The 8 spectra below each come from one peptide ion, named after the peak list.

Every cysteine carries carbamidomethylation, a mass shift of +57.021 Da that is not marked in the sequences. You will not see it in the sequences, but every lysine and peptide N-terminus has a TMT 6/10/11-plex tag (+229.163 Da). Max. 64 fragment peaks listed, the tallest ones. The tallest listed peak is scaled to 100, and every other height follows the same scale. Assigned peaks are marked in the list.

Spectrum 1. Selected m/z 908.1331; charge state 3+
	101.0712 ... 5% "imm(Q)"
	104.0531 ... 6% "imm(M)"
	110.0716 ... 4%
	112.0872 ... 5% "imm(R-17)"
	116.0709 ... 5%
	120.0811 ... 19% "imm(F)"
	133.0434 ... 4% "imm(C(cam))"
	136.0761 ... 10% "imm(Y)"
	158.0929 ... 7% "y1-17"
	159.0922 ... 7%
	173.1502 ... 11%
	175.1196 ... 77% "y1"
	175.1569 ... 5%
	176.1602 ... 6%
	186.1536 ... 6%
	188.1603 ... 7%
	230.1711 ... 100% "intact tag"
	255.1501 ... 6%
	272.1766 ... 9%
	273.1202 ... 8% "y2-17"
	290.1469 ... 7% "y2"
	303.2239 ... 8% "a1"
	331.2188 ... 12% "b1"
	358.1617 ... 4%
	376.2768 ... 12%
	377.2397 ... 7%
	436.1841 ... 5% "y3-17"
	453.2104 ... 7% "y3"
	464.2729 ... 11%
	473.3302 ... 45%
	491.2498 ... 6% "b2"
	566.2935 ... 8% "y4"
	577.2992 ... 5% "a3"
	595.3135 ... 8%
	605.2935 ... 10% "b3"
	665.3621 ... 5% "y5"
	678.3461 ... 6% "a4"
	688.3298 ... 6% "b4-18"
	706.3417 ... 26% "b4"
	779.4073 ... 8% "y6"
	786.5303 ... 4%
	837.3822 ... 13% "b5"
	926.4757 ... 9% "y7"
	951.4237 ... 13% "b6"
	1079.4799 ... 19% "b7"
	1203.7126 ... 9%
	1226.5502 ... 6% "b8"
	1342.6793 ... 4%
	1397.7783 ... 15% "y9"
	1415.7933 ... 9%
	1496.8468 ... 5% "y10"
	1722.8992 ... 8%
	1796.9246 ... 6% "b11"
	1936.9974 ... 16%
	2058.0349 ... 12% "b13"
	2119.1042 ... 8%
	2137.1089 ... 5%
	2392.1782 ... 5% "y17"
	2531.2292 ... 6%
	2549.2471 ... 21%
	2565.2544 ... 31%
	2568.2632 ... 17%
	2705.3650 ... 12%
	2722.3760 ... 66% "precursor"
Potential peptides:
* TCNTMNQFVNKFNVLYDR (confidence 99%)

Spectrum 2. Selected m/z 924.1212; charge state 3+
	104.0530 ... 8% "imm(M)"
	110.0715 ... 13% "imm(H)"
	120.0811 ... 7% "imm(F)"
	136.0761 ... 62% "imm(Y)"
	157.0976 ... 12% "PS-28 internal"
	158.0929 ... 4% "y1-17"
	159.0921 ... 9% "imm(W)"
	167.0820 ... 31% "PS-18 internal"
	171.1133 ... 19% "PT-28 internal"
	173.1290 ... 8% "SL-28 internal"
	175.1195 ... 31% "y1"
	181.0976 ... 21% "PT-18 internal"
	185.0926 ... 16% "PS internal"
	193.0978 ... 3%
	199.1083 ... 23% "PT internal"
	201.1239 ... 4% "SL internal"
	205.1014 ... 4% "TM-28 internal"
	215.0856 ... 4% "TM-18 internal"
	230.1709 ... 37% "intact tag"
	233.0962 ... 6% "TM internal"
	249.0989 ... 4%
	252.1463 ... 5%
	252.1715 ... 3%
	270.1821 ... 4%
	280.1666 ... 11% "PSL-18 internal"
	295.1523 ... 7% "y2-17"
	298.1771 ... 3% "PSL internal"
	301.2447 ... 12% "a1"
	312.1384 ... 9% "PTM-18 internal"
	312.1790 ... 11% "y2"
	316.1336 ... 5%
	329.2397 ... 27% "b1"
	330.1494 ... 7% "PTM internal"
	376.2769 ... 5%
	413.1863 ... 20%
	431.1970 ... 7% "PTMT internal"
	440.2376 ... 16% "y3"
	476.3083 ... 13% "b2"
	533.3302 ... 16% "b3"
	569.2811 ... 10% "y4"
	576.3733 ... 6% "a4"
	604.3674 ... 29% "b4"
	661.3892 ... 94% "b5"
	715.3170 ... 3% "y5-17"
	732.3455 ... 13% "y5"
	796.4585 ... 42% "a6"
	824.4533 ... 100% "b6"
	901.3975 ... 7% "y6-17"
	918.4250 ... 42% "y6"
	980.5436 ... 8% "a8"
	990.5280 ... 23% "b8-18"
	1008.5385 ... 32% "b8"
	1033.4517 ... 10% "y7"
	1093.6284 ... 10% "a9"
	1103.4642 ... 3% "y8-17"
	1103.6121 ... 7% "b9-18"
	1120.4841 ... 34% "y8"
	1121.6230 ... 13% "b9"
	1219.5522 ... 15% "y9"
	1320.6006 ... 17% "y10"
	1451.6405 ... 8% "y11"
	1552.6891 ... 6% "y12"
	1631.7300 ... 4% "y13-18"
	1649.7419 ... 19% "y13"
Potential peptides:
* VFGAGYPSLPTMTVSDWYEQHR (confidence 99%)

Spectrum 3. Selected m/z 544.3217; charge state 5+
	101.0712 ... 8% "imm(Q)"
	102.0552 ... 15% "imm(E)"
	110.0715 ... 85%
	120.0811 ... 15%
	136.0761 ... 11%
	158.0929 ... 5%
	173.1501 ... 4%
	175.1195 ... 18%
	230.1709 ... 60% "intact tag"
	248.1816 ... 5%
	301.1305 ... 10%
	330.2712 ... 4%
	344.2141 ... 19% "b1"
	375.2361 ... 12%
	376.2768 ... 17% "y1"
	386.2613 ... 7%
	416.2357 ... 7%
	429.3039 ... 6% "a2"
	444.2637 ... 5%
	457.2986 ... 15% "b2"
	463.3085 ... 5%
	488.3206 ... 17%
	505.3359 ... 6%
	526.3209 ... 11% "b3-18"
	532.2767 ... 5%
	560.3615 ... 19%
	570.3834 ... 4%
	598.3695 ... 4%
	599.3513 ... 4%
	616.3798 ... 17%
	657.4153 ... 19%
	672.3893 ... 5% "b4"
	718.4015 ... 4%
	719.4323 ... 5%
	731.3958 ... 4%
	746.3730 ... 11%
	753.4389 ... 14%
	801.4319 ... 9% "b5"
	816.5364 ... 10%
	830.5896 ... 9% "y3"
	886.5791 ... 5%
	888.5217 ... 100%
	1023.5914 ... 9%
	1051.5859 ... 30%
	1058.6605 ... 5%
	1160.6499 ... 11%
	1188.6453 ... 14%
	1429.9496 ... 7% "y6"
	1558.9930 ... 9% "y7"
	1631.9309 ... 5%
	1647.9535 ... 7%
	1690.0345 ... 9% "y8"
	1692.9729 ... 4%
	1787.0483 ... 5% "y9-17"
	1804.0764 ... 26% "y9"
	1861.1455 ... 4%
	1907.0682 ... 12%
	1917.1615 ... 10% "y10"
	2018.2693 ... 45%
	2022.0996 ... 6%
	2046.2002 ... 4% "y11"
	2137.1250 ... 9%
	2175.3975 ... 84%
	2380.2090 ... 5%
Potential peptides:
* NISQELNMEQKNPKK (confidence 99%)

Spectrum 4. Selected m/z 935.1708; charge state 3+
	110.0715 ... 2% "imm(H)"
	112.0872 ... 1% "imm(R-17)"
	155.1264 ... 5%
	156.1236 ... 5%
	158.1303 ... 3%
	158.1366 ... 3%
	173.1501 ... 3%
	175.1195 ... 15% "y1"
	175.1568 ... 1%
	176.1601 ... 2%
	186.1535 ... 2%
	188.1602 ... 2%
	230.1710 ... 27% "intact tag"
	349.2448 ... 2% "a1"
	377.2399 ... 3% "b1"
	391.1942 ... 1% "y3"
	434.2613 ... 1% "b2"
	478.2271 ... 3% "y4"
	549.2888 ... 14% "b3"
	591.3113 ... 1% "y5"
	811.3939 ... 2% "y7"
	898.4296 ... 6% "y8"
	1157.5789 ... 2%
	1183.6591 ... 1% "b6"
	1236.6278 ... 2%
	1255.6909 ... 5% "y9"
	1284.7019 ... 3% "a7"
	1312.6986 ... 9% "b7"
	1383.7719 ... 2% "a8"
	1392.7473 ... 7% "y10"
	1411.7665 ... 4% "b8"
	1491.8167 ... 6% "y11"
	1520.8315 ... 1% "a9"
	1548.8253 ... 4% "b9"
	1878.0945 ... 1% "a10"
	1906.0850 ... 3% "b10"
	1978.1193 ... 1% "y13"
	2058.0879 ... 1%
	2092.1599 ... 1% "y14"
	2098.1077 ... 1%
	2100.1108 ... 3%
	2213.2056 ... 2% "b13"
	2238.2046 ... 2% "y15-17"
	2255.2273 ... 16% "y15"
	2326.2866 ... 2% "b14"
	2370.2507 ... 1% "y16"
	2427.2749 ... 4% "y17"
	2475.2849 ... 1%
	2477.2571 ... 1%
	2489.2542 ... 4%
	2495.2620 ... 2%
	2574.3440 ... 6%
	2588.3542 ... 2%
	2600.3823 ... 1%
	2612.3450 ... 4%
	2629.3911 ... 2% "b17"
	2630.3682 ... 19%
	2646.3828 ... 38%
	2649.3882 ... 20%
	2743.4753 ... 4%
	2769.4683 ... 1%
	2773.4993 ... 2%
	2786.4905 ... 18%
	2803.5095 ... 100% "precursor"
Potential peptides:
* FGDYNKEVHKSGYLSSER (confidence 99%)

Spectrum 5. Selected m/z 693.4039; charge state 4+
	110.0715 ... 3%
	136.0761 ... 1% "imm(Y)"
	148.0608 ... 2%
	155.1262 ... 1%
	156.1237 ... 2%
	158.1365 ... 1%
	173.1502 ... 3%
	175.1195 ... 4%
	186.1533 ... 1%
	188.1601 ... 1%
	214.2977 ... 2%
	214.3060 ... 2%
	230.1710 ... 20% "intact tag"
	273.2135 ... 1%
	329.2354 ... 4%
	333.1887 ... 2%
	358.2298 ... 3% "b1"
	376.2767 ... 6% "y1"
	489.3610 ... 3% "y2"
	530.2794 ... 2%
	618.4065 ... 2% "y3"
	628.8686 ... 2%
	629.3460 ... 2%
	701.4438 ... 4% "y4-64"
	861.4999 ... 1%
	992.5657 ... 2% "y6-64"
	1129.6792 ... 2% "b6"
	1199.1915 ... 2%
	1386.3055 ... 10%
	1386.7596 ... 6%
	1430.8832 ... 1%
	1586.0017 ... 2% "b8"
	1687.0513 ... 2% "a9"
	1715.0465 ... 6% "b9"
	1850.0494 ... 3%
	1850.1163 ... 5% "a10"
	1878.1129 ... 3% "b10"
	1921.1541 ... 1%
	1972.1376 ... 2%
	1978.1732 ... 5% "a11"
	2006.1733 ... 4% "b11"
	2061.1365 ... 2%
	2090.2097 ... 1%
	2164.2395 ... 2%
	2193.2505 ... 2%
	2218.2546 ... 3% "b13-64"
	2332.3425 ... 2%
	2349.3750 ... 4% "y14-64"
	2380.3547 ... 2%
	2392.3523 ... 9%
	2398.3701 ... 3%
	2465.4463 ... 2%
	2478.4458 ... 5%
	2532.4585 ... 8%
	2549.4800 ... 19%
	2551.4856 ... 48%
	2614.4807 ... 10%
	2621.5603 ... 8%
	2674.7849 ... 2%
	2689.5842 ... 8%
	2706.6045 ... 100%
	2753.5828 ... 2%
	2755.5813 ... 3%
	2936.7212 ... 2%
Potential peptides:
* QTQGQKVKEYQM[+15.9949]ELK (confidence 90%)

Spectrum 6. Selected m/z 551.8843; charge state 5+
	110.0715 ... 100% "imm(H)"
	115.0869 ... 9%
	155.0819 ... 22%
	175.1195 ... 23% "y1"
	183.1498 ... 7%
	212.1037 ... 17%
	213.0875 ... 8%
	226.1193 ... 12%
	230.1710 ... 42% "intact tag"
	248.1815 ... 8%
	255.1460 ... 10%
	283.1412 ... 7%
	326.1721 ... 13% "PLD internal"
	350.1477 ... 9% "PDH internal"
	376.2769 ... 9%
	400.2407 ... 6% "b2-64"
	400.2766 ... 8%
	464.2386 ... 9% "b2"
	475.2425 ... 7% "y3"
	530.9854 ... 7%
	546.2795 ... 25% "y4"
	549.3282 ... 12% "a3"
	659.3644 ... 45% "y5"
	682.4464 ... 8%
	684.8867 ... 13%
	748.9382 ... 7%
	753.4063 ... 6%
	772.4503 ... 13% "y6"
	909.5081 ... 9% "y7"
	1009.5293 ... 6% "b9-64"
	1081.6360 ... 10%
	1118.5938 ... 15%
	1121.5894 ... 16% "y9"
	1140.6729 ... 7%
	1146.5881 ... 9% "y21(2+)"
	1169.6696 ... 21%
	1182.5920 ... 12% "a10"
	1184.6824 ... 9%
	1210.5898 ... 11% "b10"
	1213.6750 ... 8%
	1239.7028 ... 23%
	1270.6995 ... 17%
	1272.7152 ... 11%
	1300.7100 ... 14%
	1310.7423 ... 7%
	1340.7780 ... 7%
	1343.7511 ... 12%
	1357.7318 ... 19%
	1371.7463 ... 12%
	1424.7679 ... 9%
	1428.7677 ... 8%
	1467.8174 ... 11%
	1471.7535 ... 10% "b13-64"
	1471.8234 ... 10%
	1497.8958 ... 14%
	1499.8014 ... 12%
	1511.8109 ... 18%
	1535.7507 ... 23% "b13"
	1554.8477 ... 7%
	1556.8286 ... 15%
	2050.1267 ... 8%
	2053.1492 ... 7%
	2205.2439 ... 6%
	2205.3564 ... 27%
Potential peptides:
* M[+15.9949]SIASSHGGHPLDVPDHIIAYHR (confidence 90%)

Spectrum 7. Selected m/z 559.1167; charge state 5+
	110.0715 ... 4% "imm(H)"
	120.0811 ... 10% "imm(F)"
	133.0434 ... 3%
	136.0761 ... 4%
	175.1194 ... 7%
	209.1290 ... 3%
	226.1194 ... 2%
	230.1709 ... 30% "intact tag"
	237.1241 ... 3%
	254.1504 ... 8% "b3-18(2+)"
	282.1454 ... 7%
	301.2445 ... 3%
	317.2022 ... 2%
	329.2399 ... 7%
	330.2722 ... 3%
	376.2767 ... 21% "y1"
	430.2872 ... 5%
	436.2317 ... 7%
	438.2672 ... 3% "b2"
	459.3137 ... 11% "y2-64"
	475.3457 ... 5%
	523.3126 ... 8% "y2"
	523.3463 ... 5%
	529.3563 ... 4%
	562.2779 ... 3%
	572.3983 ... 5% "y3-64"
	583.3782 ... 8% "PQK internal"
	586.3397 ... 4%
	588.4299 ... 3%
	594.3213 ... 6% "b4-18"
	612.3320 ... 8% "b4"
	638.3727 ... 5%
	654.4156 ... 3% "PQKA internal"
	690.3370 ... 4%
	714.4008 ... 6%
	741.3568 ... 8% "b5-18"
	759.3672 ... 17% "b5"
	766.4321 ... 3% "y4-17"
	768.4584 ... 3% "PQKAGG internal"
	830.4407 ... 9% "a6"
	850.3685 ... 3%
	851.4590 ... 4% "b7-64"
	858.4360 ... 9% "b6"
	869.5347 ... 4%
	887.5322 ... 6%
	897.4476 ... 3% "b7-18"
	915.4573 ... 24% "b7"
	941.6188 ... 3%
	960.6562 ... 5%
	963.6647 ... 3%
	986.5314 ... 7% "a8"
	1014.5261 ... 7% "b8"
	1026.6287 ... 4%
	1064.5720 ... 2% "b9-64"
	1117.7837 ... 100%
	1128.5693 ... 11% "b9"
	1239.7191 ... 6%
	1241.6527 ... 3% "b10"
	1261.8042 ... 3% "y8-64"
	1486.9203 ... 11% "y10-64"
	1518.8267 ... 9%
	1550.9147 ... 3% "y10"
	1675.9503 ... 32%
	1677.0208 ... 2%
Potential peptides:
* AHSSM[+15.9949]VGVNLPQKAGGFLM[+15.9949]K (confidence 99%)

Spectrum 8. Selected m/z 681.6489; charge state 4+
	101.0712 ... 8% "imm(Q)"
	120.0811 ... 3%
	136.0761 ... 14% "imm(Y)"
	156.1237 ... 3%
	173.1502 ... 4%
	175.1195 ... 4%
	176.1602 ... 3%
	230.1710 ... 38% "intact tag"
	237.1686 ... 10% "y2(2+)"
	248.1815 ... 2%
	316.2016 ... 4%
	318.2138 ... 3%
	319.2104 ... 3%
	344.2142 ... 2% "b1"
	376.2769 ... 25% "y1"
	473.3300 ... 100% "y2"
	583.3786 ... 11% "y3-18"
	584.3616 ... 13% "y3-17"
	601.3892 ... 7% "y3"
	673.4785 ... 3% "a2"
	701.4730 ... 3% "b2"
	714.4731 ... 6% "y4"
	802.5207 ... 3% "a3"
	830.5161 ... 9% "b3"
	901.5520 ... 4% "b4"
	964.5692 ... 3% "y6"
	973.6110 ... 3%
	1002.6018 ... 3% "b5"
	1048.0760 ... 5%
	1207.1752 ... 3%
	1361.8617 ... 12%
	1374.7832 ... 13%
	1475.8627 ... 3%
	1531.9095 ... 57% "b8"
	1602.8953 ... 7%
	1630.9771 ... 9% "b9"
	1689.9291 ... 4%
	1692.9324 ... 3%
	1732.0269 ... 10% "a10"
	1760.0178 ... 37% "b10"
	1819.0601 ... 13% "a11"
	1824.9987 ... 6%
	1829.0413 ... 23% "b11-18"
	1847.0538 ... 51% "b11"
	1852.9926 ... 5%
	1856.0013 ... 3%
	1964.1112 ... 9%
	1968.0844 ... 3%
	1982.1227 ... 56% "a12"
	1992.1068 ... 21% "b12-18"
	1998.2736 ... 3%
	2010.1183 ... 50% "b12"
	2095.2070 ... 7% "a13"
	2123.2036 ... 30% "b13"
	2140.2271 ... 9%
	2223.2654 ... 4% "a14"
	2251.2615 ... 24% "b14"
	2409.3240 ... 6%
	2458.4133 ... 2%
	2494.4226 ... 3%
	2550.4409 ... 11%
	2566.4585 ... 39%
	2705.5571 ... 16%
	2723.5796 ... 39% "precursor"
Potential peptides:
* NKEATGKDVESYLQPK (confidence 99%)

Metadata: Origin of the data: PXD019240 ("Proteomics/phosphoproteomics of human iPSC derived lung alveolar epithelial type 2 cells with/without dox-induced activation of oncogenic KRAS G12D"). The biological material was derived from Homo sapiens. Proteolysis: trypsin. Instrument: Q Exactive HF-X. Fragment peaks have been charge-reduced to 1+ wherever their charge could be determined.